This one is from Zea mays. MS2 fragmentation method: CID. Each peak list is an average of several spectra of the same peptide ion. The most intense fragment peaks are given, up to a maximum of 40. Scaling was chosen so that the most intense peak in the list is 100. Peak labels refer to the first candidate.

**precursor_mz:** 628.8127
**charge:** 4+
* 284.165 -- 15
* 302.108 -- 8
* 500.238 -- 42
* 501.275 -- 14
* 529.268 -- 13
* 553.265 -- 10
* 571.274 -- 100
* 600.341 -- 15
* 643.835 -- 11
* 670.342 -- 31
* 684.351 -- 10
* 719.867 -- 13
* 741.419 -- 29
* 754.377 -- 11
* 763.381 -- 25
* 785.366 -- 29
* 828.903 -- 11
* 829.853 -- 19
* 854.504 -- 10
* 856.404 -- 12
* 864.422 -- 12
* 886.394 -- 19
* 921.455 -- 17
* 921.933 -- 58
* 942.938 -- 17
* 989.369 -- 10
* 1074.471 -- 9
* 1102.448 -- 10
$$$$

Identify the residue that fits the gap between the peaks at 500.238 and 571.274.
The gap is 71.036, which matches alanine (A), residue mass 71.037.

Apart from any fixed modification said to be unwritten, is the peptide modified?
None.

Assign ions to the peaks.
284.165 is y_2+ +HK | 500.238 is y_4+ +SE | 571.274 is y_5+ +A | 670.342 is y_6+ +V | 785.366 is y_7+ +D | 856.404 is y_8+ +A | 1074.471 is y_10+ +SM | 829.853 is y_15++ | 886.394 is y_16++ +L | 942.938 is y_17++ +L | 529.268 is b_4+ | 741.419 is b_6+ +VL | 854.504 is b_7+ +L | 684.351 is b_11++ | 719.867 is b_12++ +A | 763.381 is b_13++ +S | 828.903 is b_14++ +M | 864.422 is b_15++ +A | 921.933 is b_16++ +D | 553.265 is y_5-H2O+ | 754.377 is b_13-H2O++ | 501.275 is a_4+ | 302.108 is int. DW

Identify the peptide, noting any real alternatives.
KVDWVLLDNFHASMADVASEHK (prob. 99%)